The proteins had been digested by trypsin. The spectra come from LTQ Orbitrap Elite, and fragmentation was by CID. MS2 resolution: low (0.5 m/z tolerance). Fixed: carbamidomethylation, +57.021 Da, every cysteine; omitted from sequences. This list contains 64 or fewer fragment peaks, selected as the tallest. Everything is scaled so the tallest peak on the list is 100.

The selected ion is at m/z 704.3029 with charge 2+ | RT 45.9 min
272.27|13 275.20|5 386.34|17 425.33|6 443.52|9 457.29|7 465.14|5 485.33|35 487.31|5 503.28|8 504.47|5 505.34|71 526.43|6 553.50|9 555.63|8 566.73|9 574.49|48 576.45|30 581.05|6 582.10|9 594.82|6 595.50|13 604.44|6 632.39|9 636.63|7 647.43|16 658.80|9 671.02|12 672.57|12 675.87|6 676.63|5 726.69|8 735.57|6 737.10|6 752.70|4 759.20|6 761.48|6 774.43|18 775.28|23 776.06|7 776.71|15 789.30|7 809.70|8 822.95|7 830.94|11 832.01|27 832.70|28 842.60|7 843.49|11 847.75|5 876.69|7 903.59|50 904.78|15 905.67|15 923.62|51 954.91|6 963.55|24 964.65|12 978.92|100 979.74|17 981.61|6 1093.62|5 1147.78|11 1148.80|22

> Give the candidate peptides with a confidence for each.
[-17.0265]-QCNVFEAAPTCK (firm)

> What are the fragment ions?
505.34 y4, 923.62 y8, 903.59 b8, 485.33 b4, 576.45 y5, 832.70 b7, 386.34 b3, 647.43 y6, 905.67 y8-H2O, 776.71 y7, 904.78 b8+i, 272.27 b2, 632.39 b5, 457.29 a4, 761.48 b6, 604.44 a5, 487.31 y4-H2O

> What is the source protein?
Period circadian protein (per, P07663), residues 501 to 512.

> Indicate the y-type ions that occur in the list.
y4, y5, y6, y7 and y8.

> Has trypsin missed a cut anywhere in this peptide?
No.